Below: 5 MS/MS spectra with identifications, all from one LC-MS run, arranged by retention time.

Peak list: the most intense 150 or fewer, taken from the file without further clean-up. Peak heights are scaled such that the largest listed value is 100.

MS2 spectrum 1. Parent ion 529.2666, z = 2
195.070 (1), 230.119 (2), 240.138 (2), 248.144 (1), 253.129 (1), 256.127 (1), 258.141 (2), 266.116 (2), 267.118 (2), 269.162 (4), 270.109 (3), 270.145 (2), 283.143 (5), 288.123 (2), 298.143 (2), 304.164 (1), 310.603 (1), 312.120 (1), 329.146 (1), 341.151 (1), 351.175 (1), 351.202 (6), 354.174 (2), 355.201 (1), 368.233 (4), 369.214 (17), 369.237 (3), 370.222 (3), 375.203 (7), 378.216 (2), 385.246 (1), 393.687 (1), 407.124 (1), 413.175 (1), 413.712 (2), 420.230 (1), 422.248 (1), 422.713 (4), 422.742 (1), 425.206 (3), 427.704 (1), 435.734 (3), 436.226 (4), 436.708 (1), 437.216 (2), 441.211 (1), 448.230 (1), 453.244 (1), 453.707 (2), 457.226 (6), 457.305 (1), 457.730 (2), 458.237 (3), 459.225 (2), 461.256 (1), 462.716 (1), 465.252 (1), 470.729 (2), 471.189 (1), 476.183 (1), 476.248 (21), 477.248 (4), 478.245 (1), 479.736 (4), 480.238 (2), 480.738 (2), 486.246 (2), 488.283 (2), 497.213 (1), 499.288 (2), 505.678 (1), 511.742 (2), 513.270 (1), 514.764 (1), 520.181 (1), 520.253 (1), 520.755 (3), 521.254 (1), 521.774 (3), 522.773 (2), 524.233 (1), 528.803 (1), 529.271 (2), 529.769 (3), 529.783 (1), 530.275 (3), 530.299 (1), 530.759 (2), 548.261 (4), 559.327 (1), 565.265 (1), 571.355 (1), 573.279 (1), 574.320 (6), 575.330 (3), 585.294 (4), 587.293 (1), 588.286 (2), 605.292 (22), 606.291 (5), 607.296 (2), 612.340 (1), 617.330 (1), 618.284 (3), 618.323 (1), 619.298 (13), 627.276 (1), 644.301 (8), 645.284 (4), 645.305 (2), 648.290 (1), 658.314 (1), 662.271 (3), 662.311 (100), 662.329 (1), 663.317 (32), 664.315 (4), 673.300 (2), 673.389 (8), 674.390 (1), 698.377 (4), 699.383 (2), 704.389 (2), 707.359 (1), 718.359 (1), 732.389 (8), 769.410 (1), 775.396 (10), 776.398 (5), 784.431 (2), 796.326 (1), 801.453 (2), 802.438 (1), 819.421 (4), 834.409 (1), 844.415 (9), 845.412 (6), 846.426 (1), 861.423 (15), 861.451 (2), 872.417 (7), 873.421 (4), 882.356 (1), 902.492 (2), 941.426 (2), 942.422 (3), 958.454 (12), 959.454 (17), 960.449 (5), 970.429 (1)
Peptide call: VNS[-18.0106]LGETAER - strong
Molecular formula: C43H72N14O17
Backbone bonds with an ion: 8 of 9
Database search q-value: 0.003
Fragment ions: y2 304.16, y3 375.20, y4 476.25, y5 605.29, y6 662.31, y7 775.40, y8 844.42, y8++ 422.71, y9 958.45, y9++ 479.74, b3 283.14, b5 453.24, y4-H2O 458.24, y4-NH3 459.23, y6-H2O 644.30, y6-NH3 645.28, y8-H2O++ 413.71, y9-NH3 941.43, y9-H2O++ 470.73, b3-NH3 266.12, b4-H2O 378.22, b5-NH3 436.23, b6-NH3 565.27, prec-NH3++ 520.76, prec++ 529.27, int GET-H2O 270.11, int GET 288.12, y4 iso1 477.25, y9++ iso1 480.24, y9++ iso2 480.74, prec-NH3++ iso1 521.25, y5 iso1 606.29, y5 iso2 607.30, y6-H2O iso1 645.31, y6 iso1 663.32, y6 iso2 664.32, y7 iso1 776.40, y8 iso1 845.41, y9-NH3 iso1 942.42

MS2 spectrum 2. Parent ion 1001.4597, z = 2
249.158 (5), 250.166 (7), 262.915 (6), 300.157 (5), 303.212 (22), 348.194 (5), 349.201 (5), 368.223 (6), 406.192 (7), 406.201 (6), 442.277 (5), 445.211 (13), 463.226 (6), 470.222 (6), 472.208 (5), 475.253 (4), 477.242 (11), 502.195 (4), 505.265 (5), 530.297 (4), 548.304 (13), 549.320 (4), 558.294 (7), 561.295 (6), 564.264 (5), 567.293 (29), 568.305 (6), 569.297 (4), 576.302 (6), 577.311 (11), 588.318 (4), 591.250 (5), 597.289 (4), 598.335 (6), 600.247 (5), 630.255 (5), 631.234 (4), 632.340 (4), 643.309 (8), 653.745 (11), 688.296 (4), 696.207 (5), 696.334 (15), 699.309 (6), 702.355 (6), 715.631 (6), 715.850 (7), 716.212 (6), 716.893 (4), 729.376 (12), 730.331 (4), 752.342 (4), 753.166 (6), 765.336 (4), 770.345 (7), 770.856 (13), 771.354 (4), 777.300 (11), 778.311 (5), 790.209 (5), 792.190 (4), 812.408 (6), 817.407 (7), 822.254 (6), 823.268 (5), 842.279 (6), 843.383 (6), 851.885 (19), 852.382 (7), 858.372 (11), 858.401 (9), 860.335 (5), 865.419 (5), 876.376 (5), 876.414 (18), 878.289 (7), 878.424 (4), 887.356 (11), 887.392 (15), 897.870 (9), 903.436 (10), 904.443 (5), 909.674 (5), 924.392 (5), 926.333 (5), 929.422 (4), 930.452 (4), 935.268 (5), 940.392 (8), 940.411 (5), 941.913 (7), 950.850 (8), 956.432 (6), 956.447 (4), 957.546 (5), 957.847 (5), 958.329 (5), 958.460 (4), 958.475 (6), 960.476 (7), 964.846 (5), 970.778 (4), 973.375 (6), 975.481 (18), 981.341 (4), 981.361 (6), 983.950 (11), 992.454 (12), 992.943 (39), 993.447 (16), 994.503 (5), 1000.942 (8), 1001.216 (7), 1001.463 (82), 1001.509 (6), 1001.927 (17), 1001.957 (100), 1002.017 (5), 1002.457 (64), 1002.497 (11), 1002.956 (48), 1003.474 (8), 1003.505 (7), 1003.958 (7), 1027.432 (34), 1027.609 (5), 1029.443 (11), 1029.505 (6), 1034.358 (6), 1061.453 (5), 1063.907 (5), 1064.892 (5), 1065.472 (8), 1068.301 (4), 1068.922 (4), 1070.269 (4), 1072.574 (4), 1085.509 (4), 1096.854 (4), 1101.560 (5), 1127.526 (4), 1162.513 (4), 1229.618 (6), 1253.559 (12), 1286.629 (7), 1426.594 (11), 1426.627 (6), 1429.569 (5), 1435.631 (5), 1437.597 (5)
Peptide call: EVAYLGNEVSDEEC[+47.9847]LKR - strong
Molecular formula: C82H132N22O34S
Backbone bonds with an ion: 10 of 16
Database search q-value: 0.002
Fragment ions: y2 303.21, y4 567.29, y5 696.33, y7 940.41, y8 1027.43, y12 1426.63, y13++ 770.35, y14++ 851.89, y15++ 887.39, b3 300.16, b4 463.23, b5 576.30, b8 876.41, b9 975.48, b13 1435.63, y14-NH3++ 843.38, b4-H2O 445.21, b5-H2O 558.29, b7-NH3 730.33, b8-H2O 858.40, b9-NH3 958.46, prec-H2O++ 992.45, prec-NH3++ 992.94, prec++ 1001.46, int AYL 348.19, y14++ iso1 852.38, prec-NH3++ iso1 993.45, prec++ iso1 1001.96, prec++ iso2 1002.46, prec++ iso3 1002.96

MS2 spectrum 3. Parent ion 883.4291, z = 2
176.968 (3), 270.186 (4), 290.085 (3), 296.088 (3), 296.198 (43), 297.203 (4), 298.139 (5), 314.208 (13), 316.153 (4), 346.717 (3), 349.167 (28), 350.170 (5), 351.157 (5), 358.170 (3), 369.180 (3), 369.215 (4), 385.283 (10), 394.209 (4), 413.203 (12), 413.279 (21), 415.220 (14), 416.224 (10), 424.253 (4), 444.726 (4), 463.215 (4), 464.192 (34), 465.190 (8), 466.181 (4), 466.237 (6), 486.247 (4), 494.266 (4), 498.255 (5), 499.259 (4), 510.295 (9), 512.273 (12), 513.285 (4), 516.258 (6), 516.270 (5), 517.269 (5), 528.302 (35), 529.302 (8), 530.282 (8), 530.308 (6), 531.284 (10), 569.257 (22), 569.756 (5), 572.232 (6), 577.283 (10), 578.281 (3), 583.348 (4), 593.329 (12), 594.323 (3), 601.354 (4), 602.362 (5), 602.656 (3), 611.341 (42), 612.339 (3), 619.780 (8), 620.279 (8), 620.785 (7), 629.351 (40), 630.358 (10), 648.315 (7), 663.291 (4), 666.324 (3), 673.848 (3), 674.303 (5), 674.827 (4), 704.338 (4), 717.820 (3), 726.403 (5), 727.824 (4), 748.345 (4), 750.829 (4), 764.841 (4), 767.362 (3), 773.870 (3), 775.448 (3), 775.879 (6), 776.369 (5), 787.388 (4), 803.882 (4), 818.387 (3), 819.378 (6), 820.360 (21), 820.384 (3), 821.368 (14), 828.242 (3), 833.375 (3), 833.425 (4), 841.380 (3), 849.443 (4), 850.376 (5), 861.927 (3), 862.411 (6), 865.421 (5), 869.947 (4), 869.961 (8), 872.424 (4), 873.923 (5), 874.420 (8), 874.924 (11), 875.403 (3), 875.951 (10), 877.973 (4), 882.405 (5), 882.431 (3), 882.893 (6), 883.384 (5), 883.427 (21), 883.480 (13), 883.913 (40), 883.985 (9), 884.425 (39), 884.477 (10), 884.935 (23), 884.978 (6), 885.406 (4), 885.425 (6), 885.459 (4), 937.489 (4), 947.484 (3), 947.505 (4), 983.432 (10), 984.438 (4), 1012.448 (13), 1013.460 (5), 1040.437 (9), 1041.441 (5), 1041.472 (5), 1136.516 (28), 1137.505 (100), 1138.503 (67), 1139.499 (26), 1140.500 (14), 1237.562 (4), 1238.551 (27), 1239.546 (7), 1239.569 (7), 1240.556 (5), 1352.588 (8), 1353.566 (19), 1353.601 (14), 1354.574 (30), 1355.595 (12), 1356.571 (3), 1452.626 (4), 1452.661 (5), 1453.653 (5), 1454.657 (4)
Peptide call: LTVVDTPGYGDAIN[+0.9840]C[+71.0371]R - very strong
Molecular formula: C75H120N20O27S
Backbone bonds with an ion: 12 of 15
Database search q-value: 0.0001
Fragment ions: y2 349.17, y3 464.19, y4 577.28, y5 648.32, y7 820.36, y8 983.43, y9 1040.44, y10 1137.51, y10++ 569.26, y11 1238.55, y11++ 619.78, y12 1353.57, y13 1452.63, y14++ 776.37, b3 314.21, b4 413.28, b5 528.30, b6 629.35, b7 726.40, y13-H2O++ 717.82, y14-H2O++ 767.36, y15-NH3++ 818.39, b3-H2O 296.20, b5-H2O 510.30, b6-H2O 611.34, a4 385.28, a6 601.35, prec-H2O++ 874.42, prec-NH3++ 874.92, prec++ 883.43, int VDT-H2O 298.14, int VDT 316.15, int VDTP 413.20, int TVVD 415.22, b3-H2O iso1 297.20, y2 iso1 350.17, b5 iso1 529.30, y10++ iso1 569.76, b6-H2O iso1 612.34, y11++ iso1 620.28, y11++ iso2 620.79, b6 iso1 630.36, y7 iso1 821.37, y8 iso1 984.44, y9 iso1 1041.44, y10 iso1 1138.50, y10 iso2 1139.50, y10 iso3 1140.50, y11 iso1 1239.55, y11 iso2 1240.56, y12 iso1 1354.57

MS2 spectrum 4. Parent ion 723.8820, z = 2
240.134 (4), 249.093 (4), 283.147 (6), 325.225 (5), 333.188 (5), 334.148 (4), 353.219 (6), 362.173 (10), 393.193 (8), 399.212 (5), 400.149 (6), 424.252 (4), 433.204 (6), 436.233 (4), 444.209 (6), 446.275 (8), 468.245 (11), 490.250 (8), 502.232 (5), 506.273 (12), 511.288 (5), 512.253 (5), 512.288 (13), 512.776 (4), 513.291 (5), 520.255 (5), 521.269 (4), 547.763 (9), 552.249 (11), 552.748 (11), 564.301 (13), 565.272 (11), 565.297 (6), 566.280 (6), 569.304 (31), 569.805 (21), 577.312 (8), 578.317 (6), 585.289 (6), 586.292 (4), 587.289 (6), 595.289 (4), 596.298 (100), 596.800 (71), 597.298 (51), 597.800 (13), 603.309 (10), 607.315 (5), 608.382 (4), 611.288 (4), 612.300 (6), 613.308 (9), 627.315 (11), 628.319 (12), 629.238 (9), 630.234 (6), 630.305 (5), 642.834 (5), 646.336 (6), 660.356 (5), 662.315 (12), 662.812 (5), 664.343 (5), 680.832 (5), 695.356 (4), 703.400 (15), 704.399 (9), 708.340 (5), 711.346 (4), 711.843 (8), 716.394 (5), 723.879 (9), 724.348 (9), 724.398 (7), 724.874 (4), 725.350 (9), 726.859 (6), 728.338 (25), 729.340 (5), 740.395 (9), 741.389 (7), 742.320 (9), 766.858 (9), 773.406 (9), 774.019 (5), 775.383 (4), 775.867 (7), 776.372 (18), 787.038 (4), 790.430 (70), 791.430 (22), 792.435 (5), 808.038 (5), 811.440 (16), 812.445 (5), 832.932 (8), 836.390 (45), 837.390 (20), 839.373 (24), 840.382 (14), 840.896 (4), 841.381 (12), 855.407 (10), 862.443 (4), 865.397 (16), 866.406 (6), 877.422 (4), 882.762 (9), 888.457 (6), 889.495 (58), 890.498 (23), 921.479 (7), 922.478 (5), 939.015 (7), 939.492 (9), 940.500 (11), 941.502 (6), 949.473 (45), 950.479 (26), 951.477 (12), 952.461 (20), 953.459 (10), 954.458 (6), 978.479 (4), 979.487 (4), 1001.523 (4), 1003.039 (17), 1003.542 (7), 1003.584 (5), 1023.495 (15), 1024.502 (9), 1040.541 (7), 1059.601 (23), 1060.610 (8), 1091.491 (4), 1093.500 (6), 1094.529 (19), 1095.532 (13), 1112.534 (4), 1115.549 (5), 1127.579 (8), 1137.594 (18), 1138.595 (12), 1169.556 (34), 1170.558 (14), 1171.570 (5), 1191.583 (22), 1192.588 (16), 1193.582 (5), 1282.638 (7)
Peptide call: VGVPAALDM[+15.9949]MLTGR - strong; alternatively VGVPAALDMM[+15.9949]LTGR - very weak
The fragments leave the site open.
Molecular formula: C61H107N17O19S2
Backbone bonds with an ion: 8 of 13
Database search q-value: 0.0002
Fragment ions for the leading candidate: y3 333.19, y4 446.28, y5 577.31, y7 839.37, y8 952.46, y9 1023.50, y9++ 512.25, y10 1094.53, y10++ 547.76, y11 1191.58, y11++ 596.30, b4 353.22, b5 424.25, b7 608.38, y8-CH4SO 888.46, y11-CH4SO++ 564.30, y11-H2O++ 587.29, a4 325.23, prec++ 723.88, int PAA 240.13, int PAALD 468.25, y5 iso1 578.32, y11++ iso1 596.80, y11++ iso2 597.30, y11++ iso3 597.80, y7 iso1 840.38, y7 iso2 841.38, y8 iso1 953.46, y8 iso2 954.46, y9 iso1 1024.50, y10 iso1 1095.53, y11 iso1 1192.59, y11 iso2 1193.58

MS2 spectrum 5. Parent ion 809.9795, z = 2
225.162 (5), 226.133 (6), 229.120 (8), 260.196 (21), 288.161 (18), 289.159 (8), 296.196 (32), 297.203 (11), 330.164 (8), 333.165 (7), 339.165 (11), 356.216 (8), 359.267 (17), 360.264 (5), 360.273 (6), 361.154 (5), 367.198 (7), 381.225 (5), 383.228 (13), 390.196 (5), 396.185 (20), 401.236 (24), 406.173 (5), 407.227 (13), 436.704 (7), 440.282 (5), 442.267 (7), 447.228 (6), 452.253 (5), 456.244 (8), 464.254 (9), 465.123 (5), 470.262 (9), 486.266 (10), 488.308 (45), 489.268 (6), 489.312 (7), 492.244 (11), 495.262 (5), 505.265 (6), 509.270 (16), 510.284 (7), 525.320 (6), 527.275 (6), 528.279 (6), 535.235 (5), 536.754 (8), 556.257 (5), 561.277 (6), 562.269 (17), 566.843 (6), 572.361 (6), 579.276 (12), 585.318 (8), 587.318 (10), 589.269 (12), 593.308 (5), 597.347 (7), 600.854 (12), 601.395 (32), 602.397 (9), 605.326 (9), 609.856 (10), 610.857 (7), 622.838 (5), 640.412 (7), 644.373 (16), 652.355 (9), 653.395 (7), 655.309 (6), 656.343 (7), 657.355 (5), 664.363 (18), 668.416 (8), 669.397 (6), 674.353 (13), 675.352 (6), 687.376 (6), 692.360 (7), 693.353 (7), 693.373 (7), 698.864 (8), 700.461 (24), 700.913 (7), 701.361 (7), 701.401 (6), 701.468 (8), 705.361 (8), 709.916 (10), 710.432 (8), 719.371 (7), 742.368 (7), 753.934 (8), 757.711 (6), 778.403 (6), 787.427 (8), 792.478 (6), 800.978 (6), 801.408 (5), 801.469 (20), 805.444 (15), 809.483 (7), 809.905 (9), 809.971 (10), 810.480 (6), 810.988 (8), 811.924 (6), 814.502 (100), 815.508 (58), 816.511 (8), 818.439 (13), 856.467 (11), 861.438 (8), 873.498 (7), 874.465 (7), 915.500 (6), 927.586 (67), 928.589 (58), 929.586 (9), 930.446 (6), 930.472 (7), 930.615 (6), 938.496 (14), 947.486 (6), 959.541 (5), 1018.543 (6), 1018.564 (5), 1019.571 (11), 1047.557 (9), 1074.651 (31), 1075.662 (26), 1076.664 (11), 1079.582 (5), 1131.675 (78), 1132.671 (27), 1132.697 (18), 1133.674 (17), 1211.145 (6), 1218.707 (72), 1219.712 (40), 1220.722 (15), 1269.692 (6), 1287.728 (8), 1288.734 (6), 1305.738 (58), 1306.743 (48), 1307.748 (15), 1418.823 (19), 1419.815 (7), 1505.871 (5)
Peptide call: LSLSSGFLNVLEVLK - very strong
Molecular formula: C75H127N17O22
Backbone bonds with an ion: 13 of 14
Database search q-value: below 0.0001
Fragment ions: y2 260.20, y3 359.27, y4 488.31, y5 601.40, y6 700.46, y7 814.50, y8 927.59, y9 1074.65, y10 1131.68, y11 1218.71, y11++ 609.86, y12 1305.74, y13 1418.82, y13++ 709.92, y14 1505.87, b4 401.24, b7 692.36, b8 805.44, b10 1018.56, y11-H2O++ 600.85, y12-H2O 1287.73, y12-H2O++ 644.37, y13-H2O++ 700.91, y13-NH3++ 701.40, b3-H2O 296.20, b4-H2O 383.23, b5-H2O 470.26, b7-H2O 674.35, b8-H2O 787.43, a7 664.36, prec-NH3++ 801.47, prec++ 809.97, int EV 229.12, int NVLE 456.24, y3 iso1 360.27, y4 iso1 489.31, y5 iso1 602.40, b7-H2O iso1 675.35, prec++ iso1 810.48, prec++ iso2 810.99, y7 iso1 815.51, y7 iso2 816.51, y8 iso1 928.59, y8 iso2 929.59, y9 iso1 1075.66, y9 iso2 1076.66, y10 iso1 1132.67, y10 iso2 1133.67, y11 iso1 1219.71, y11 iso2 1220.72, y12-H2O iso1 1288.73, y12 iso1 1306.74, y12 iso2 1307.75, y13 iso1 1419.82

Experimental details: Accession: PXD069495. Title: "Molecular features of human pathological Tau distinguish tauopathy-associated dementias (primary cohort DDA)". Sample: Homo sapiens. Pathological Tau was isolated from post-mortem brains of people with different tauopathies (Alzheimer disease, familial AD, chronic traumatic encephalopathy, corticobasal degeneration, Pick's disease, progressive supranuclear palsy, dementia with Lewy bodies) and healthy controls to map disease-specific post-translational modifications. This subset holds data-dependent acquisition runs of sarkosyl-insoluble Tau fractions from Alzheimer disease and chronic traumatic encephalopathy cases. Conditions of this sample: material: cerebral cortex; clinical group: chronic traumatic encephalopathy; extract: sarkosyl-insoluble fraction. Cleaved with trypsin. The instrument used was timsTOF Pro.